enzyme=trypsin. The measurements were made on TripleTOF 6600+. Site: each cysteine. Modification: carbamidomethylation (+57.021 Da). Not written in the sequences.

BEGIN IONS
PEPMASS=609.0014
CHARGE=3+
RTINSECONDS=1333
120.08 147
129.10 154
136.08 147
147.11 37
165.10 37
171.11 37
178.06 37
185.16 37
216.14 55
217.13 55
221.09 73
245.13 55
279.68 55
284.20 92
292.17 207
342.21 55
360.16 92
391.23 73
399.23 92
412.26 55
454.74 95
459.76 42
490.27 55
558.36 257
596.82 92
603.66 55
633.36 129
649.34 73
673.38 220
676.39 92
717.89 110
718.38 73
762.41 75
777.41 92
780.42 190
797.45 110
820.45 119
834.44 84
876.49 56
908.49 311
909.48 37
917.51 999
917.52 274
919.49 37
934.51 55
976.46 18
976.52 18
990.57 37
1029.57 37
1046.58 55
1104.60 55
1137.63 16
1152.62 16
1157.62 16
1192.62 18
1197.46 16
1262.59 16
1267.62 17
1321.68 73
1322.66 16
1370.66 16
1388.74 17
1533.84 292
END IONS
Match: YKVIEFQPFDPVSKK, probability 0.99
Modified residues: none; Chemical formula: C88H133N19O23; Monoisotopic mass: 1823.9822 Da
Peak identities:
- 120.08: Imm-F
- 129.10: y1-18
- 136.08: Imm-Y
- 147.11: y1
- 245.13: PF internal
- 279.68: y5^2+
- 292.17: b2
- 391.23: b3
- 412.26: PVSK internal
- 454.74: b7^2+
- 558.36: y5
- 596.82: y10^2+
- 633.36: b5
- 673.38: y6
- 717.89: y12^2+
- 762.41: b6-18
- 780.42: b6
- 820.45: y7
- 908.49: b7
- 917.51: y8
- 1152.62: b9
- 1192.62: y10
- 1267.62: b10
- 1321.68: y11
- 1533.84: y13